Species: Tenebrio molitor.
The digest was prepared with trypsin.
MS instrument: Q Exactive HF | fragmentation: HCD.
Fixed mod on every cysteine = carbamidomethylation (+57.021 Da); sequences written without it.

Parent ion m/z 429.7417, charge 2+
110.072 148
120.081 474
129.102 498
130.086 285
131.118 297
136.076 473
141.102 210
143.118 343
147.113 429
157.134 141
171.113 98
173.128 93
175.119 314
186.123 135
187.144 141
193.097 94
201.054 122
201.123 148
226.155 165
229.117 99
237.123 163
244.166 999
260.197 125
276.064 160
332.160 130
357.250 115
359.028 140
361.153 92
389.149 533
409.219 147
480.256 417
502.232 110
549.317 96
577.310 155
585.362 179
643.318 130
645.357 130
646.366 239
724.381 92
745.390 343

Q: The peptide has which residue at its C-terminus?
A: The residue is lysine (K).

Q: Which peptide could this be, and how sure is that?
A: LCDILPK
Confidence: 98%

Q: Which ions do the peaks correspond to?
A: y2 at 244.166, b3 at 389.149, y1-H2O at 129.102, y1 at 147.113, y6 at 745.390, y1-NH3 at 130.086, y5 at 585.362, y2-H2O at 226.155, y3 at 357.250, b4 at 502.232, a3 at 361.153

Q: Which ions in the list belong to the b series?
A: b3 and b4.

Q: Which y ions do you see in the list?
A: y1, y2, y3, y5 and y6.

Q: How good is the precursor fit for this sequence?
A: The calculated m/z is 429.7413, so the error is +0.9 ppm.